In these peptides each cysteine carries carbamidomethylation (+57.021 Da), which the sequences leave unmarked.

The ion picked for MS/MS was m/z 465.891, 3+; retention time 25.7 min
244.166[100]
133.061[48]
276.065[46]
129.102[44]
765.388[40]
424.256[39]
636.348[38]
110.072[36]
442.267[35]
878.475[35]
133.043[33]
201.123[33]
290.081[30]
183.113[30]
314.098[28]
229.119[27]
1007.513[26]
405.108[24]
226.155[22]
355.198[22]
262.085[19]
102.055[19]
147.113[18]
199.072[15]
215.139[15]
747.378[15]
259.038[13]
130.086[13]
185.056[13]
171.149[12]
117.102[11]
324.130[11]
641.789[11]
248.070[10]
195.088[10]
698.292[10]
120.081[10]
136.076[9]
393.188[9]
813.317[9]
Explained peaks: 102.055 Imm-E | 110.072 Imm-H | 129.102 y1-18 | 130.086 y1-17 | 133.043 Imm-C(cam) | 147.113 y1 | 195.088 int GH | 201.123 a2 | 226.155 y2-18 | 229.119 b2 | 244.166 y2 | 248.070 int DC-28 | 262.085 int CE-28 | 276.065 int DC | 290.081 int CE | 324.130 int EGH | 393.188 int GHPT | 405.108 int DCE | 424.256 y4-18 | 442.267 y4 | 636.348 y6 | 641.789 y11^2 | 747.378 y7-18 | 765.388 y7 | 878.475 y8 | 1007.513 y9
Putative peptide: IDCELEGHPTPK, probability 99%
PTMs: only the fixed ones; Calculated monoisotopic mass: 1394.6500 Da; Source protein: Transketolase (tktb, A0A8C4HB22); Position in protein: 103-114; Protein's organism: Dicentrarchus labrax; Residues the ladder does not order: G7-H8, P9-T10

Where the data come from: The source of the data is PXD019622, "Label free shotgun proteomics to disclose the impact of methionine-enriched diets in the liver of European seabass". The sample was taken from Dicentrarchus labrax. Experimental condition: material: liver; time: 85 days of feeding. Peptides were generated by digestion with trypsin. Instrument for these spectra: Q Exactive.